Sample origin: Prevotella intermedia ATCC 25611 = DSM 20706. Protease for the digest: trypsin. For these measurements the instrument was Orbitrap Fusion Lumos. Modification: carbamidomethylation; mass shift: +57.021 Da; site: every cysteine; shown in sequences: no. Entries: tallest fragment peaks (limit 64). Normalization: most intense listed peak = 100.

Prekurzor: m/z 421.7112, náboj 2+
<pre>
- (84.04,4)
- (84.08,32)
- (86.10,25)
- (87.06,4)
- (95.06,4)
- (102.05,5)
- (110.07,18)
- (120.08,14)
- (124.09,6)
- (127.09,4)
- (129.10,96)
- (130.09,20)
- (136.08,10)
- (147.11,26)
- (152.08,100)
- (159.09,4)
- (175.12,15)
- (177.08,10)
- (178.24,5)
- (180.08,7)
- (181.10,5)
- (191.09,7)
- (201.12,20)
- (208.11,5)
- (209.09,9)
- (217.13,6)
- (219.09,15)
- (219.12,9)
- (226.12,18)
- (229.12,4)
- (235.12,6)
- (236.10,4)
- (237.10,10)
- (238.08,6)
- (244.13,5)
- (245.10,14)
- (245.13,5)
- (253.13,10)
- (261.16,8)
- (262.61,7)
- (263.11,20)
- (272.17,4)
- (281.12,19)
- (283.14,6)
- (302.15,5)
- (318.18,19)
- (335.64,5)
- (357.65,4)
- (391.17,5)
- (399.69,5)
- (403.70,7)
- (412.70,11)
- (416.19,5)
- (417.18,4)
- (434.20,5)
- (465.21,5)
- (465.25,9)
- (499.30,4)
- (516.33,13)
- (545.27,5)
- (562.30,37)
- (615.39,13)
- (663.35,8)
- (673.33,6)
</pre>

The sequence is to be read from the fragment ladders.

The precursor has m/z 421.7112 and charge 2+, which gives a neutral mass of 841.408 Da.

y-ion ladder, read starting at the C-terminus, from H2O plus a proton (19.018):
y1 147.11: +128.09 = K
y2 261.16: +114.05 = N
y3 318.18: +57.02 = G
y4 465.25: +147.07 = F
y5 562.30: +97.05 = P
y6 663.35: +101.05 = T
Taking the last y ion from MH+ leaves 179.07 = H with the terminal +42.01

b series (read from the N-terminus; start 1.007, a proton):
b1 180.08: +179.07 = H with the terminal +42.01
b2 281.12: +101.04 = T

The peptide comes out as (ac)-HTPFGNK, calculated mass 841.408 Da.

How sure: probable
Peak assignments: y1 at 147.11 | y2 at 261.16 | y3 at 318.18 | y4 at 465.25 | y5 at 562.30 | y6 at 663.35 | b1 at 180.08 | b2 at 281.12 | y1-H2O at 129.10 | y1-NH3 at 130.09 | y2-NH3 at 244.13 | y5-NH3 at 545.27 | b2-H2O at 263.11 | a1 at 152.08 | a2 at 253.13 | precursor-H2O(2+) at 412.70 | int PF-CO at 217.13 | int PF at 245.13 | int PFG at 302.15 | int PFGN at 416.19 | imm K-NH3 at 84.08 | imm N at 87.06 | imm H at 110.07 | imm F at 120.08